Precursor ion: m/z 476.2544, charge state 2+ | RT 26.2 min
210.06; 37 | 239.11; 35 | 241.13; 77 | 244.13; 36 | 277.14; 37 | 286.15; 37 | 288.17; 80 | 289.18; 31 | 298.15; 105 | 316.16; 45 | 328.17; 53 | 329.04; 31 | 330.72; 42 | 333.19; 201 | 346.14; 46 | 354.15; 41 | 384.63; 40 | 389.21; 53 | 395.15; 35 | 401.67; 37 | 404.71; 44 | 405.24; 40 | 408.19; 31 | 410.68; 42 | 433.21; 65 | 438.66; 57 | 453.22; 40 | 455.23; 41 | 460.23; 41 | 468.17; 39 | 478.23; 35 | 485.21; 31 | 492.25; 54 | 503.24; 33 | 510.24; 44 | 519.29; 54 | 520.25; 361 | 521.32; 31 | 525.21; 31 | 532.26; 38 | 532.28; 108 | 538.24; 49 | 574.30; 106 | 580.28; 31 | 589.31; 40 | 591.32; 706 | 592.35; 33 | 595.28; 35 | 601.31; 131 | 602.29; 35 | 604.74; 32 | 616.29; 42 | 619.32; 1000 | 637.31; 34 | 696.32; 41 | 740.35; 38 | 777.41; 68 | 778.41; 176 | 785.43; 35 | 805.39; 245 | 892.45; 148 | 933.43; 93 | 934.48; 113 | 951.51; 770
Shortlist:
1) REFSVWK - fairly high
Calculated monoisotopic mass: 950.4974 Da; Precursor error: -3.3 ppm; Share of listed intensity explained: 59%; Bonds covered: 5 of 6; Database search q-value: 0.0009; Order taken from the database: R1-E2
Peak labels: 286.15 = b2, 316.16 = y2-NH3, 333.19 = y2, 433.21 = b3, 492.25 = a4, 519.29 = y4, 520.25 = b4, 591.32 = a5, 601.31 = b5-H2O, 602.29 = b5-NH3, 619.32 = b5, 777.41 = y6-H2O, 805.39 = b6, 951.51 = prec

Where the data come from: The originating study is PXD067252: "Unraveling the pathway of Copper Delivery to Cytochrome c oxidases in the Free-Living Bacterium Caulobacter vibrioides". The origin of the sample is Caulobacter vibrioides NA1000. Recorded for this sample: strain: NA1000; material: whole cells. Protease used: trypsin. MS used: timsTOF Pro.